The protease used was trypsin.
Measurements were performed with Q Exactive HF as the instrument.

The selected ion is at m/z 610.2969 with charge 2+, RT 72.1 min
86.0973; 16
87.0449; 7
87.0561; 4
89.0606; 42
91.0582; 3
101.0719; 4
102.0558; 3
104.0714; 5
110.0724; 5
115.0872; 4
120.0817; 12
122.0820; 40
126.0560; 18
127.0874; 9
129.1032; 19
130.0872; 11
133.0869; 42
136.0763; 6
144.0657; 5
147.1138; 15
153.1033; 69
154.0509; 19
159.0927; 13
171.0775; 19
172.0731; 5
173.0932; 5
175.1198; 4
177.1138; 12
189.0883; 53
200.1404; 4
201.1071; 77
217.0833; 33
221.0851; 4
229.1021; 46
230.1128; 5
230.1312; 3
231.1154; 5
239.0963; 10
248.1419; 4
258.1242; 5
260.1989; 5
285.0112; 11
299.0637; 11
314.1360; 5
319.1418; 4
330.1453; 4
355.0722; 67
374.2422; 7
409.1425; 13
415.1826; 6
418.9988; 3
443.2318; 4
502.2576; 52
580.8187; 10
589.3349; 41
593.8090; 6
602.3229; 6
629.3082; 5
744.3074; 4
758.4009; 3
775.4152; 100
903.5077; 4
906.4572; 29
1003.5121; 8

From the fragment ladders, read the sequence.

The precursor, m/z 610.2969 with charge state 2+, has neutral mass 1218.579 Da.

From a start of water plus a proton (19.018), the y ions read from the C-terminal end:
y1 147.1138: +128.0960 = K
y2 260.1989: +113.0851 = L/I
y3 374.2422: +114.0433 = N
y5 589.3349: +215.0927 = maybe N + T, or Q + S; order not shown
y6 775.4152: +186.0803 = W
y7 906.4572: +131.0420 = M
y8 1003.5121: +97.0549 = P
Difference between MH+ and the last y ion: 216.07 = maybe D + T, or E + S; order not shown

The b-ion series, read from the N-terminus, with a start of 1.007 (one proton):
b2 217.0833: +216.0760 = maybe D + T, or E + S; order not shown
b3 314.1360: +97.0527 = P

Reading, N- to C-terminus: [216.0760 Da]PMW[215.0927 Da]NLK (unresolved stretches are given as masses). L stands for leucine or isoleucine, which have the same mass.

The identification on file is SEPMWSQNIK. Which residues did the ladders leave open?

- SE: calculated 216.075, observed 216.0760
- SQ: calculated 215.091, observed 215.0927
Its calculated mass is 1218.570 Da, and the precursor gives 1218.579.

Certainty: confident, 99%
Fragment ions: {"147.11": "y1+", "260.20": "y2+", "374.24": "y3+", "589.33": "y5+", "775.42": "y6+", "906.46": "y7+", "1003.51": "y8+", "502.26": "y8++", "217.08": "b2+", "314.14": "b3+", "129.10": "y1-H2O+", "130.09": "y1-NH3+", "189.09": "a2+", "330.15": "int(SQN)", "415.18": "int(PMW)", "86.10": "immonium L/I", "87.06": "immonium N", "101.07": "immonium Q", "102.06": "immonium E", "159.09": "immonium W"}